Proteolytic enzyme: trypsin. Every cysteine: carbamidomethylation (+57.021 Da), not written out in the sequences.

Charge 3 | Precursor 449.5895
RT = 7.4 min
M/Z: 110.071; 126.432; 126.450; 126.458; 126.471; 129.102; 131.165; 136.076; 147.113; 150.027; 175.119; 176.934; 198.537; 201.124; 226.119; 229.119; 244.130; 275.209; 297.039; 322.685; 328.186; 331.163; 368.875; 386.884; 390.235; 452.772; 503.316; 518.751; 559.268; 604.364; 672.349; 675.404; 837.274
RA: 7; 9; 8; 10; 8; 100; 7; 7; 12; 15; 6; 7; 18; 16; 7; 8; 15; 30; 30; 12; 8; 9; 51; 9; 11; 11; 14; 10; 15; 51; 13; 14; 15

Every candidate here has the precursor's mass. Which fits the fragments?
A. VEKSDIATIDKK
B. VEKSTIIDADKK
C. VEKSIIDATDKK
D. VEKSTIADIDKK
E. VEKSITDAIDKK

Selected: A, VEKSDIATIDKK. b and y ions matched in the spectrum: 9 for A, 4 for B, 4 for C, 5 for D and 5 for E.

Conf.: 99%
Peak annotations: 129.10 = y1-H2O, 147.11 = y1, 201.12 = a2, 229.12 = b2, 275.21 = y2, 331.16 = KSD internal, 390.24 = y3, 503.32 = y4, 559.27 = b5, 604.36 = y5, 672.35 = b6, 675.40 = y6